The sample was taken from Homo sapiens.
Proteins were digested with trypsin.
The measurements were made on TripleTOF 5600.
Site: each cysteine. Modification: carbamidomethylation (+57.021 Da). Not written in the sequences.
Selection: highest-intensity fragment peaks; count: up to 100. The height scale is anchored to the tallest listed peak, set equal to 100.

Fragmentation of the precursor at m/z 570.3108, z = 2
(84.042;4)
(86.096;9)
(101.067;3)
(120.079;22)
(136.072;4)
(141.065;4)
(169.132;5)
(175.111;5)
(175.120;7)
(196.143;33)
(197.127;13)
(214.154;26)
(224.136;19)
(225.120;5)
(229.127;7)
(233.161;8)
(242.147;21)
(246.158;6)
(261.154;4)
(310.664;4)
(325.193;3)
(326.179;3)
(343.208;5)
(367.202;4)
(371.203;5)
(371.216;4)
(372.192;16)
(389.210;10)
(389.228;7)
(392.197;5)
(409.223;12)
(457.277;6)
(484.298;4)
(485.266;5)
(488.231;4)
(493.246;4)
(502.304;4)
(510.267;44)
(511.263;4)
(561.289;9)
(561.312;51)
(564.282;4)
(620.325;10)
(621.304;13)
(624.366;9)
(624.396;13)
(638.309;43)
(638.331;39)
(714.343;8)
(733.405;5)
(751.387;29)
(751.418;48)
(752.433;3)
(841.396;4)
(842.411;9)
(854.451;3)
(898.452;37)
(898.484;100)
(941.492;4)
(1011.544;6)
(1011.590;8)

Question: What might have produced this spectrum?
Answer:
* QLFLQTYAR (0.99)

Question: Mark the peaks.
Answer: 175.120 [y1] | 246.158 [y2] | 409.223 [y3] | 510.267 [y4] | 638.331 [y5] | 751.418 [y6] | 898.484 [y7] | 242.147 [b2] | 502.304 [b4] | 229.127 [y2-NH3] | 392.197 [y3-NH3] | 493.246 [y4-NH3] | 620.325 [y5-H2O] | 621.304 [y5-NH3] | 310.664 [y5-H2O++] | 733.405 [y6-H2O] | 367.202 [y6-H2O++] | 224.136 [b2-H2O] | 225.120 [b2-NH3] | 371.203 [b3-H2O] | 372.192 [b3-NH3] | 484.298 [b4-H2O] | 214.154 [a2] | 561.312 [precursor-H2O++] | 86.096 [imm. L/I] | 120.079 [imm. F]

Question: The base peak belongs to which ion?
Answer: It is y7 at m/z 898.484: the last 7 residues (FLQTYAR), charge 1+.

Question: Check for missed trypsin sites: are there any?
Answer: No.